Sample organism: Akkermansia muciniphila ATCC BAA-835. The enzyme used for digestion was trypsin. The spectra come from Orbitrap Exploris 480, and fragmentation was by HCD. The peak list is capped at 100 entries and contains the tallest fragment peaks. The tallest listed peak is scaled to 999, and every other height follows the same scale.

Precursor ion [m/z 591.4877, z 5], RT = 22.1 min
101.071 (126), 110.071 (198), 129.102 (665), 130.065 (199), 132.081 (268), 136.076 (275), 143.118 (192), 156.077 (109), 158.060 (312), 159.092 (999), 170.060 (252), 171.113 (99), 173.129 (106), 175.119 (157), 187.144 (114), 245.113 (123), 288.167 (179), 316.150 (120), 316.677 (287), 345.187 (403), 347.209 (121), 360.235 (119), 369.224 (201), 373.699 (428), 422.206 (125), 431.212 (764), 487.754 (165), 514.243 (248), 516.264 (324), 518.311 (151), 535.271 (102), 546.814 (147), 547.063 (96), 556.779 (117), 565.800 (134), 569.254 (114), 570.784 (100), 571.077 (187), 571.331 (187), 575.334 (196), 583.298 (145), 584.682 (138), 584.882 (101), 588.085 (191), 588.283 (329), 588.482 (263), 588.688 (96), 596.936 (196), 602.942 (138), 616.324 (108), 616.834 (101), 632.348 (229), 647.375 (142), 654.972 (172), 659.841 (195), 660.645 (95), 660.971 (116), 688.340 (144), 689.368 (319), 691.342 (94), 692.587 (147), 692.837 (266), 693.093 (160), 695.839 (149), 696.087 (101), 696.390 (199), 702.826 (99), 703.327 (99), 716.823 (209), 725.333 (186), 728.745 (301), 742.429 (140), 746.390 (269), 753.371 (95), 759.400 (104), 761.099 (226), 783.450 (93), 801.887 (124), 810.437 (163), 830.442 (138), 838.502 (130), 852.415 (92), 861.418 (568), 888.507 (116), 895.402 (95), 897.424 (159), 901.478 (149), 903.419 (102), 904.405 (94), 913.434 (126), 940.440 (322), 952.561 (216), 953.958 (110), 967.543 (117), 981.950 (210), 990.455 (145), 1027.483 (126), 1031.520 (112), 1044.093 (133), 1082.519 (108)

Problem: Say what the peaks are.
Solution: 175.12 y1 +R; 360.24 y3 +GK; 288.17 y6++ +GGT; 632.35 y7 +G; 316.68 y7++; 689.37 y8 +G; 345.19 y8++; 746.39 y9 +G; 373.70 y9++; 861.42 y10 +N(deam); 431.21 y10++; 487.75 y11++ +L; 1031.52 y12 +G; 516.26 y12++; 565.80 y13++ +V; 616.32 y14++ +T; 659.84 y15++ +S; 725.33 b13++; 990.46 b18++; 660.65 b18+++; 422.21 y10-H2O++; 716.82 b13-NH3++; 903.42 b16-H2O++; 981.95 b18-NH3++; 588.09 parent-NH3^5; 143.12 GL-CO internal; 171.11 GL internal; 514.24 HVNY internal; 110.07 immonium H; 136.08 immonium Y; 159.09 immonium W; 588.28 parent-NH3^5 iso1; 588.48 parent-NH3^5 iso2; 588.69 parent-NH3^5 iso3

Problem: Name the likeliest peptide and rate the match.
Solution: WGGSEKGHVNYPHWSTVGLN(deam)GGGGGTGKR [secure]

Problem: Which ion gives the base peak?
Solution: m/z 159.092 is labelled immonium W, which refers to the immonium ion of tryptophan.

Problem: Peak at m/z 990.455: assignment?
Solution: The signal at m/z 990.455 corresponds to b18++, namely the first 18 residues (WGGSEKGHVNYPHWSTVG), charge 2+.

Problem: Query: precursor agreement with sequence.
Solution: The computed m/z is 591.4876; the error is therefore +0.2 ppm.

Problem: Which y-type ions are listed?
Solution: y1, y3, y6, y7, y8, y9, y10, y11, y12, y13, y14 and y15.